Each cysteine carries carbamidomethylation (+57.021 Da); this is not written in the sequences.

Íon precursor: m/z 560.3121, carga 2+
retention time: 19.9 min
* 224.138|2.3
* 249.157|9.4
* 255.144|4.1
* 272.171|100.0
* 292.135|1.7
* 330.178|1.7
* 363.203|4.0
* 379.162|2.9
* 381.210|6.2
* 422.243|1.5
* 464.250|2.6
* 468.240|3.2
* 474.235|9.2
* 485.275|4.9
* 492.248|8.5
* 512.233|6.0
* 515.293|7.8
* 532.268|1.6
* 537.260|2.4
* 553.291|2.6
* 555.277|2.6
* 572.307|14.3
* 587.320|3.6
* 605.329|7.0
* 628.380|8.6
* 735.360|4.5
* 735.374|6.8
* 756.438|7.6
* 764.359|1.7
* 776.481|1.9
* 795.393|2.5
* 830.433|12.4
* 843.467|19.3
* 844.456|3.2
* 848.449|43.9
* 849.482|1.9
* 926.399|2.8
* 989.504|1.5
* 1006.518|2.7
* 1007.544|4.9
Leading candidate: LYSQIKDPR
Assignment confidence: 0.99
Molecular formula: C50H82N14O15
Theoretical neutral mass: 1118.6084 Da
Matched intensity: 77%
Protein: FAD-dependent dehydrogenase (CCNA_01490, A0A0H3C7H0)
Organism: Caulobacter vibrioides
Peak annotations: a2+ at 249.157; y2-NH3+ at 255.144; y2+ at 272.171; internal-YSQ at 379.162; y7++ at 422.243; b8-H2O++ at 464.250; b4-H2O+ at 474.235; internal-QIKD at 485.275; b4+ at 492.248; y4+ at 515.293; b5-H2O+ at 587.320; b5+ at 605.329; y5+ at 628.380; y6+ at 756.438; b7-H2O+ at 830.433; y7+ at 843.467; b7+ at 848.449; y8-NH3+ at 989.504; y8+ at 1006.518

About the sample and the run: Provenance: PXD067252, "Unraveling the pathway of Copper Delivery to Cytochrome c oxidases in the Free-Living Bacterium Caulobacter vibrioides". organism=Caulobacter vibrioides NA1000. Sample details: strain: NA1000; material: whole cells. Proteins were cut into peptides with trypsin. Instrument used: timsTOF Pro.